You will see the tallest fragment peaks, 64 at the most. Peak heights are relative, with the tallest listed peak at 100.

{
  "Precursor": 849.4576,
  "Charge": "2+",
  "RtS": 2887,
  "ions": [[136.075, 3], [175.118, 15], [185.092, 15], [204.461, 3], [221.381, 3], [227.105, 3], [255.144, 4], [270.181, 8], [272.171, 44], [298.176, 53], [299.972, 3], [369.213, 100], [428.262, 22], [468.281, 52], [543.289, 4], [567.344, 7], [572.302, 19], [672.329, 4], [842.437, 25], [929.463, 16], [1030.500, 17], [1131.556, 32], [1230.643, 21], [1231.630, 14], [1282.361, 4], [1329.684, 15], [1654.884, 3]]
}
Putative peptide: (ac)-AALAVVTTSGLEDGVPR
P(correct): 99%
Other possibilities: none
Calculated monoisotopic mass: 1696.8996 Da
Matched intensity: 89%
Cleavages seen: 13 of 16
Protein match: Intraflagellar transport protein 57 homolog (IFT57, Q9NWB7)
Location: 3-19
Observed mass: 1696.901 Da
Interpreted peaks: y1+ at 175.118, y2+ at 272.171, y4+ at 428.262, y5+ at 543.289, y6+ at 672.329, y8+ at 842.437, y9+ at 929.463, y10+ at 1030.500, y11+ at 1131.556, y12+ at 1230.643, y13+ at 1329.684, b2+ at 185.092, b3+ at 298.176, b4+ at 369.213, b5+ at 468.281, b6+ at 567.344, y2-NH3+ at 255.144, a3+ at 270.181

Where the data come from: organism=Homo sapiens. Sample details: material: ejaculated spermatozoa. For these spectra the fragmentation method was HCD.